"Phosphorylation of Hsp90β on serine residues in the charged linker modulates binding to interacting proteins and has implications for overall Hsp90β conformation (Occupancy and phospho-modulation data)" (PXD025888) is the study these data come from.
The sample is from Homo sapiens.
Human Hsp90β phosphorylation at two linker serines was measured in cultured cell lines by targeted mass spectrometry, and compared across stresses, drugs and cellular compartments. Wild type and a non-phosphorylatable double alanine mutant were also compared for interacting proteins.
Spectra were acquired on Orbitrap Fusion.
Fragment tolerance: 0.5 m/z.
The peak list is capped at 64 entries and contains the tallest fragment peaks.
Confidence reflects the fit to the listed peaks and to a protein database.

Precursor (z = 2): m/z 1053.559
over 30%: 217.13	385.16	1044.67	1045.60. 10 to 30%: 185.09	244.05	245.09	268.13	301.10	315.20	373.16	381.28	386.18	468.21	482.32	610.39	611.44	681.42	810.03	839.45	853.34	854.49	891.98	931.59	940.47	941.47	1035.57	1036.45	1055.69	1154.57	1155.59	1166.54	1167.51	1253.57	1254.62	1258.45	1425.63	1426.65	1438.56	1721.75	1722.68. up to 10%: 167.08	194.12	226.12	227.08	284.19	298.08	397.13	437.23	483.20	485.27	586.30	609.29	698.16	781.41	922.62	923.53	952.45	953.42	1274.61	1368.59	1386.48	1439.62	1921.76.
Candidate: MIQDGK[+8.0142]GDVTITNDGATILK[+8.0142]
How sure: 99%
PTMs: a heavy SILAC label on K6 and a heavy SILAC label on K20 | Formula: C76[13C]12H152N20[15N]4O32S | Intensity explained: 53% | Backbone bonds with an ion: 14 of 19 | From protein: T-complex protein 1 subunit delta (CCT4, P50991)
Annotation: [(1044.67, "prec-H2O^2"), (217.13, "a2"), (1425.63, "y14"), (1154.57, "y11"), (1035.57, "y10-H2O"), (1426.65, "y14 isotope"), (610.39, "y6"), (268.13, "y2"), (940.47, "y9"), (1155.59, "y11 isotope"), (482.32, "y4"), (810.03, "y16^2"), (941.47, "y9 isotope"), (931.59, "y18^2"), (245.09, "b2"), (1166.54, "b11"), (681.42, "b6"), (839.45, "y8"), (373.16, "b3"), (381.28, "y3"), (1253.57, "y12"), (611.44, "y6 isotope"), (1167.51, "b11 isotope"), (853.34, "b8"), (952.45, "b9"), (1368.59, "y13"), (227.08, "b2-H2O"), (781.41, "y15^2")]